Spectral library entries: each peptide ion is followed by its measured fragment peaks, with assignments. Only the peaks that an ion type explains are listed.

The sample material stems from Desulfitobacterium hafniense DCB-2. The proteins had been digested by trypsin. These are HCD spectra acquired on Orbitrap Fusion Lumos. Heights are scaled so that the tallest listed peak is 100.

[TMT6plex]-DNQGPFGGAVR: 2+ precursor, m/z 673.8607
120.082	7	imm. F
158.094	10	y1-NH3
175.121	30	y1
230.172	100	intact tag
345.201	12	b1
459.245	7	b2
559.310	5	a3
587.305	7	b3
644.327	18	b4
703.392	5	y7
760.414	9	y8
1002.517	19	y10
Estimated probability: 0.98

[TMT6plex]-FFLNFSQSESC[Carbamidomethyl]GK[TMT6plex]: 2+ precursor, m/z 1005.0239
120.082	4	imm. F
216.100	2	internal SQ
228.136	2	internal LN
230.172	100	intact tag
234.126	3	internal NF-CO
262.121	2	internal NF
349.247	29	a1
375.206	5	internal FLN
376.279	11	y1
377.242	64	b1
433.302	20	y2
496.317	22	a2
524.312	60	b2
593.334	18	y3
609.402	10	a3
637.397	29	b3
662.355	2	y4-H2O
680.367	30	y4
723.446	9	a4
751.441	44	b4
791.400	4	y5-H2O
809.410	10	y5
870.516	15	a5
878.433	3	y6-H2O
896.443	27	y6
898.511	15	b5
957.548	4	a6
967.534	3	b6-H2O
985.544	12	b6
996.512	6	p-NH3(2+)
1007.477	7	y7-NH3
1024.503	9	y7
1085.608	4	a7
1093.524	3	y8-H2O
1095.593	3	b7-H2O
1111.535	24	y8
1113.603	8	b7
1172.641	3	a8
1182.626	3	b8-H2O
1200.637	5	b8
1258.605	15	y9
1311.670	2	b9-H2O
1329.678	4	b9
1354.638	2	y10-H2O
1355.622	3	y10-NH3
1372.648	14	y10
1416.711	2	b10
1485.733	7	y11
1632.802	5	y12
Estimated probability: 0.99

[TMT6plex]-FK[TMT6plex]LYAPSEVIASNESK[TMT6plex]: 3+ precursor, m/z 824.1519
157.098	5	internal PS-CO
167.083	6	internal PS-H2O
185.094	9	internal PS
230.172	92	intact tag
296.127	14	internal PSE-H2O
314.137	19	internal PSE
349.247	5	a1
367.755	19	b2(2+)
376.279	31	y1
377.242	11	b1
413.207	11	internal PSEV
424.298	29	b3(2+)
463.312	49	y2
505.831	61	b4(2+)
541.349	62	b5(2+)
574.345	8	y3-H2O
589.876	7	b6(2+)
592.356	20	y3
624.387	8	b7-H2O(2+)
633.392	30	b7(2+)
688.909	17	b8-H2O(2+)
697.914	100	b8(2+)
706.399	19	y4
706.507	8	a2
734.503	29	b2
747.448	23	b9(2+)
793.432	51	y5
819.593	9	a3
846.459	5	y6-H2O
847.450	5	y6-NH3
847.588	28	b3
864.470	61	y6
977.554	25	y7
982.658	16	a4
1010.652	42	b4
1053.695	12	a5
1076.624	7	y8
1081.690	42	b5
1366.824	6	a8
1389.751	8	y11
1394.820	14	b8
1493.887	5	b9
Estimated probability: 0.99

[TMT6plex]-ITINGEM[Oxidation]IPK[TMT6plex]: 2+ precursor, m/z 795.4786
172.073	2	internal NG
230.172	85	intact tag
301.117	2	internal NGE
315.262	27	a1
343.257	29	b1
376.279	13	y1
386.207	2	internal TING
416.311	5	a2
426.295	5	b2-H2O
444.306	32	b2
473.333	100	y2
529.396	7	a3
539.380	4	b3-H2O
557.391	12	b3
586.418	7	y3
643.440	4	a4
669.455	8	y4-CH4SO
671.435	15	b4
728.456	11	b5
763.477	37	p-CH4SO(2+)
829.504	16	a6
840.474	3	b6-NH3
855.521	7	y6-CH4SO
857.500	39	b6
940.537	27	b7-CH4SO
969.563	8	y7-CH4SO
1004.535	6	b7
1053.622	15	b8-CH4SO
1082.649	3	y8-CH4SO
1117.620	2	b8
1183.697	7	y9-CH4SO
Estimated probability: 0.99